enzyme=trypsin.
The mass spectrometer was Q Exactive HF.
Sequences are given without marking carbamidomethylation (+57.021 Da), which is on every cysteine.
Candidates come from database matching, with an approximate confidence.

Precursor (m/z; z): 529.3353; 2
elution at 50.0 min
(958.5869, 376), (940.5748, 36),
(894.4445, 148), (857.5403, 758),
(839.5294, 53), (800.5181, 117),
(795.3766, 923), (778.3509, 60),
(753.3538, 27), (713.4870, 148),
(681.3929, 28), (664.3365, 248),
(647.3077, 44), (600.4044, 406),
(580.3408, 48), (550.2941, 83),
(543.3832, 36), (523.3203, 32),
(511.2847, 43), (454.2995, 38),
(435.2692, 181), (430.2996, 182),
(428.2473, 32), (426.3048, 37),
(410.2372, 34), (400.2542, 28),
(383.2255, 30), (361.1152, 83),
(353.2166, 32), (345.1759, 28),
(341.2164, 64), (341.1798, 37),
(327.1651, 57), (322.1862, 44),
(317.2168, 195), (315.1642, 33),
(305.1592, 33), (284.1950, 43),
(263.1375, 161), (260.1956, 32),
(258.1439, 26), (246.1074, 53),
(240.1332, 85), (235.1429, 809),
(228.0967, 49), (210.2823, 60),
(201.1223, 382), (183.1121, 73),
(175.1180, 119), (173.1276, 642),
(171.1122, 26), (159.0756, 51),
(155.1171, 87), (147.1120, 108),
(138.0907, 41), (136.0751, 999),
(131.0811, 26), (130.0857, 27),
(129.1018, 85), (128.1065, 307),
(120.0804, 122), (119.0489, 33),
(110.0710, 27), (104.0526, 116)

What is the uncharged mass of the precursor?
1056.656 Da, obtained as 2 × (m/z − 1.00728).

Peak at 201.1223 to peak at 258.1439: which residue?
Between the peaks lies a gap of 57.0216, matching glycine (G), for which the residue mass is 57.0215.

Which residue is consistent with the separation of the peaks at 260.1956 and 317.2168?
They sit 57.0212 apart, and that matches glycine (G) (residue mass 57.0215).

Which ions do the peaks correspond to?
m/z 147.1120: y(1) +K
m/z 260.1956: y(2) +I
m/z 317.2168: y(3) +G
m/z 430.2996: y(4) +L
m/z 543.3832: y(5) +L
m/z 600.4044: y(6) +G
m/z 713.4870: y(7) +I
m/z 800.5181: y(8) +S
m/z 857.5403: y(9) +G
m/z 958.5869: y(10) +T
m/z 201.1223: b(2) +VT
m/z 258.1439: b(3) +G
m/z 345.1759: b(4) +S
m/z 129.1018: y(1)-18
m/z 130.0857: y(1)-17
m/z 839.5294: y(9)-18
m/z 940.5748: y(10)-18
m/z 183.1121: b(2)-18
m/z 240.1332: b(3)-18
m/z 327.1651: b(4)-18
m/z 173.1276: a(2)
m/z 131.0811: internal-TG-28
m/z 159.0756: internal-TG
m/z 171.1122: internal-IG
m/z 228.0967: internal-TGS-18
m/z 246.1074: internal-TGS
m/z 284.1950: internal-IGL
m/z 315.1642: internal-GSIG
m/z 341.2164: internal-GLLG

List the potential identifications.
VTGSIGLLGIK (99%)

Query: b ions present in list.
b2, b3 and b4.

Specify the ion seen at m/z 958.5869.
m/z 958.5869 is due to y(10), that is, the last 10 residues (TGSIGLLGIK), charge 1+.

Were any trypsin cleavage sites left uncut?
It has none.

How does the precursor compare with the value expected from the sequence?
By calculation the m/z is 529.3344, which means an error of +1.7 ppm.